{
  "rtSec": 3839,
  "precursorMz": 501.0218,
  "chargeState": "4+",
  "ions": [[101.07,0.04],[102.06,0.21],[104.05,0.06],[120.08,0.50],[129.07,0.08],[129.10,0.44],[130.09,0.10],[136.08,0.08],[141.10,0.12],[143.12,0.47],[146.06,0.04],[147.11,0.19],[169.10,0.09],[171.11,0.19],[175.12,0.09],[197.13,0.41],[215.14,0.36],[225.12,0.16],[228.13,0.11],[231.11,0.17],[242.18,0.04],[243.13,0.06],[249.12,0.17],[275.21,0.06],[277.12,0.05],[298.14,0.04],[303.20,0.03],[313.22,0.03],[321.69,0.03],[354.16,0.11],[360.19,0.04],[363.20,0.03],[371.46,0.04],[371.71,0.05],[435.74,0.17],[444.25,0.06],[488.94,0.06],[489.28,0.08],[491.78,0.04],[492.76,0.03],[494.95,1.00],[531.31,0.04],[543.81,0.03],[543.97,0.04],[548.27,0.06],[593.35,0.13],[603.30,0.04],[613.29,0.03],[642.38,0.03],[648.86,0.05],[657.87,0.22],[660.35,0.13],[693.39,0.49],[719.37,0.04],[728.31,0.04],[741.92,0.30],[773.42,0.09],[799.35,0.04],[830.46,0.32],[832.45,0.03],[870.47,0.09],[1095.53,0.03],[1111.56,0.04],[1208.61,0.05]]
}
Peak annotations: 101.07 is imm(Q), 102.06 is a1, 120.08 is imm(F), 129.10 is y1-H2O, 130.09 is y1-NH3, 141.10 is int. PA-CO, 147.11 is y1, 169.10 is int. PA, 215.14 is a2, 225.12 is b2-H2O, 242.18 is int. LK, 243.13 is b2, 249.12 is int. EF-CO, 275.21 is y2, 277.12 is int. EF, 298.14 is int. PAE, 354.16 is b3-H2O, 494.95 is y13^3+, 543.81 is y9^2+, 543.97 is y14^3+, 593.35 is y10^2+, 648.86 is y11-H2O^2+, 657.87 is y11^2+, 693.39 is y12^2+, 741.92 is y13^2+
Peptide call: EIEFPAEVRPTESQLKK, probability 99%
Mods: none | Error: +0.1 ppm | Matched intensity: 59% | Bonds covered: 9 of 16 | Source protein: NAD(P)-binding domain-containing protein (Mp_1g19860, A0AAF6AS26) | Protein's organism: Marchantia polymorpha | Neutral mass: 2000.058 Da | Order taken from the database: E1-I2, R9-L15

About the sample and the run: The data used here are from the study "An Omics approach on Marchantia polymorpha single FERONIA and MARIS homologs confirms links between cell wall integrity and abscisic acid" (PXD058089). Sample origin: Marchantia polymorpha. Sample details: run type: fraction series; material: thallus with rhizoids; pooled conditions: Tak-1, Tak-2, Mpfer-1, Mpmri-1; extract: strong cation exchange fractionation; fraction: SCX fraction 8. Proteins were cut into peptides with trypsin. Tandem mass spectra were obtained on Q Exactive Plus by means of HCD fragmentation.